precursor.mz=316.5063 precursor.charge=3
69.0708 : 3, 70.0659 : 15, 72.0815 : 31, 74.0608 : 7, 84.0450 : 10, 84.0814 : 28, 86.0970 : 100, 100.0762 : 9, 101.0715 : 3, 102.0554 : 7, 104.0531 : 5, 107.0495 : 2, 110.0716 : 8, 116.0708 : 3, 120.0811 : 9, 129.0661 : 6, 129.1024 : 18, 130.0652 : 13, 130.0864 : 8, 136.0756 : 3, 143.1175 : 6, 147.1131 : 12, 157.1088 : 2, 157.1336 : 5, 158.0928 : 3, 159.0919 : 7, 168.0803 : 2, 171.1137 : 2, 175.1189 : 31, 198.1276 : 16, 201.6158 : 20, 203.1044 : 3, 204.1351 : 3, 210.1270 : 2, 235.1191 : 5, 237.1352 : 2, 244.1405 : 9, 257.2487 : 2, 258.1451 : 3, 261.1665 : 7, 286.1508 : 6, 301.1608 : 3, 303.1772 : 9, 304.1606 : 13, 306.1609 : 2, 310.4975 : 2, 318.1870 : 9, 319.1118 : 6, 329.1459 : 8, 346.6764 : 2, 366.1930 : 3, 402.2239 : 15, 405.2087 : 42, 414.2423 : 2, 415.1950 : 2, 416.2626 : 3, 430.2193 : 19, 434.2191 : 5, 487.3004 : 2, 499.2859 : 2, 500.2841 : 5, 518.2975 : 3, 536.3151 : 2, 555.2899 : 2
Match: RSWLTER [0.98]
Modifications: none | Monoisotopic mass: 946.4985 Da | Share of listed intensity explained: 47% | Cleavages seen: 5 of 6 | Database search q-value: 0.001 | Stretches of unproven order: R1-S2
Peak assignments: 86.0970: immonium L/I, 405.2087: y3, 175.1189: y1, 430.2193: b3, 402.2239: a3, 304.1606: y2, 84.0450: immonium E-H2O, 244.1405: b2, 159.0919: immonium W, 74.0608: immonium T, 102.0554: immonium E, 286.1508: y2-H2O, 500.2841: y4-H2O, 518.2975: y4, 158.0928: y1-NH3, 157.1088: y1-H2O

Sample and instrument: The sample: organism: Helicobacter pylori. Proteins were subjected to digestion with trypsin.